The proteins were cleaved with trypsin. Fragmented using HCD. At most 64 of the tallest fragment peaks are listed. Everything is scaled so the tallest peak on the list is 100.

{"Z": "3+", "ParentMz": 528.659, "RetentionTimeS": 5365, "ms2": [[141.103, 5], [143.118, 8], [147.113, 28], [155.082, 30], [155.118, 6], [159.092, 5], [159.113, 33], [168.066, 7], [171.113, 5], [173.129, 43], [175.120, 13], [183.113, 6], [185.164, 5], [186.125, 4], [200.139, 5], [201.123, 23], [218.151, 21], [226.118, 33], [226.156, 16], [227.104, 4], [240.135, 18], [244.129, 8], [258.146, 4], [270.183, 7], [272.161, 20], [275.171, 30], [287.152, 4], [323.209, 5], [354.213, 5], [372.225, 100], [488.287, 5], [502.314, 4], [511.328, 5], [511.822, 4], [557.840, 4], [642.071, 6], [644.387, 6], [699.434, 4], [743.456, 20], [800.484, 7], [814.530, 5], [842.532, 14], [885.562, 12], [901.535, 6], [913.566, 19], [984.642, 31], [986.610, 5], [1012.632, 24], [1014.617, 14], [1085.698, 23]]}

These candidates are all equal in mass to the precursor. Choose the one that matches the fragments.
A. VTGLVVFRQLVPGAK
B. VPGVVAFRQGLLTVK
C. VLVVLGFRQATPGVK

Answer: A

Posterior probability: 0.99
Matched peaks: y4 372.225, a2 173.129, int. PGA 226.118, y3 275.171, y1 147.113, b2 201.123, y2 218.151, int. TGL 272.161, b3-H2O 240.135, int. GLV 270.183, b2-H2O 183.113, y2-H2O 200.139, y4-H2O 354.213, y10++ 557.840, int. VVFR 502.314, b3 258.146